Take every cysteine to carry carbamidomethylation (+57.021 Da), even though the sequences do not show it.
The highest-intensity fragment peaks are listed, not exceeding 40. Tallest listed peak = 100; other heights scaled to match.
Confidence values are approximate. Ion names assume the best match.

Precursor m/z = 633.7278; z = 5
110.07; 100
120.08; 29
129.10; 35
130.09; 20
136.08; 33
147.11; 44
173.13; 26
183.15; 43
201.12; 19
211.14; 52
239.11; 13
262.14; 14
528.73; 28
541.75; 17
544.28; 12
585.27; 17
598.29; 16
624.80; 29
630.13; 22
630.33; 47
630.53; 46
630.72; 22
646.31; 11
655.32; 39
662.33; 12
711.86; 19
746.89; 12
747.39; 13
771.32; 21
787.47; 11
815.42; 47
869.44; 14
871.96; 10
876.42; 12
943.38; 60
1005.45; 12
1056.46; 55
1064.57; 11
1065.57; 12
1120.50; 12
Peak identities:
147.11	y1 +K
746.89	y11²⁺
815.42	y12²⁺ +H
871.96	y13²⁺ +I
239.11	b2 +HT
541.75	b10²⁺
598.29	b11²⁺ +I
655.32	b12²⁺ +N
711.86	b13²⁺ +L
129.10	y1-H2O
130.09	y1-NH3
646.31	b12-H2O²⁺
630.13	p-H2O⁵⁺
630.33	p-NH3⁵⁺
110.07	H immonium
120.08	F immonium
136.08	Y immonium
630.53	p-NH3⁵⁺ M+1
630.72	p-NH3⁵⁺ M+2
747.39	y11²⁺ M+1
Putative peptide: HTNATARDNTINLIHTFRDYLHYHIK (confidence 0.90)
Modified residues: none
Error: -1.2 ppm
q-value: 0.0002
From protein: Actin-related protein 2/3 complex subunit 2 (Arpc2, Q9CVB6)
Location: 231-256
Precursor neutral mass: 3163.603 Da

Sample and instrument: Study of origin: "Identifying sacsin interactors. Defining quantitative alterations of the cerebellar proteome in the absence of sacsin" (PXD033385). Organisms in this study: Homo sapiens and Mus musculus. Enzyme: trypsin. Fragmentation = HCD.